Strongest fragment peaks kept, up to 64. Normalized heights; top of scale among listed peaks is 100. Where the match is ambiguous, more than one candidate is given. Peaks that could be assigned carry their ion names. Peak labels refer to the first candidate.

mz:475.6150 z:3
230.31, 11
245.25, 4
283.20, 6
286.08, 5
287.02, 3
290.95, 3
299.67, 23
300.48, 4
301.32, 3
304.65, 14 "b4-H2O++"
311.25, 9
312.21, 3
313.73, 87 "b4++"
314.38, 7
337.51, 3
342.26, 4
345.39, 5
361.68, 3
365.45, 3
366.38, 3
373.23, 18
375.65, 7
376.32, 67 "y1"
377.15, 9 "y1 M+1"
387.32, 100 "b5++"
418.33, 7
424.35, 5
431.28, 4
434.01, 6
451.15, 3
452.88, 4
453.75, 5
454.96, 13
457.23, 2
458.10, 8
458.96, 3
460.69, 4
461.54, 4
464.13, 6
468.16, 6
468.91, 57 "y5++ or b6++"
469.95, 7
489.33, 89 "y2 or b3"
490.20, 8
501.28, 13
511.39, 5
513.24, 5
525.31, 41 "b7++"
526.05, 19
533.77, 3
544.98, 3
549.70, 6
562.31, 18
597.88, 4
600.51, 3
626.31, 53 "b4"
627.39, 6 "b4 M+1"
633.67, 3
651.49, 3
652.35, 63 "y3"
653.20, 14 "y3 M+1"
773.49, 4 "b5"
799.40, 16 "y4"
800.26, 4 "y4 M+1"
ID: [TMT6plex]-TASHFYIK[TMT6plex], 0.98
Modifications: a TMT 6/10/11-plex tag on the N-terminus and a TMT 6/10/11-plex tag on K8
Explained intensity: 67%
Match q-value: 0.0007
Protein's organism: Mus musculus
Measured neutral mass: 1423.823 Da
Order not fixed by the main ion series: T1-H4, Y6-I7

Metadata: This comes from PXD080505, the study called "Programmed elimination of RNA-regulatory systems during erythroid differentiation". Organisms in this study: Homo sapiens and Mus musculus. Experimental condition: material: sorted blood reticulocytes; method: TMT multiplexed, SPS-MS3 with FAIMS; fraction: BPRP fraction 02. Protein digestion was performed with trypsin. The experiment used CID for fragmentation. Fragments were measured at unit resolution, so match them within 0.5 m/z.